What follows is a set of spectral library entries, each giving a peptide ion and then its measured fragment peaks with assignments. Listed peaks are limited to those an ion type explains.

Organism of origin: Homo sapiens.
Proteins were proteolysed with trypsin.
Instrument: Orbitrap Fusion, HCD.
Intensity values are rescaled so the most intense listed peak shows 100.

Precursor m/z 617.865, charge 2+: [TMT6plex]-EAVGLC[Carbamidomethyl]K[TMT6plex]
230.170 100 cleaved tag
331.218 11 a1
359.213 19 b1
376.275 35 y1
402.255 8 a2
430.250 28 b2
529.318 27 b3
536.306 18 y2
586.340 12 b4
608.862 12 prec-H2O++
609.355 12 prec-NH3++
706.410 39 y4
805.482 15 y5
859.455 10 b6
876.521 30 y6
Confidence: 0.99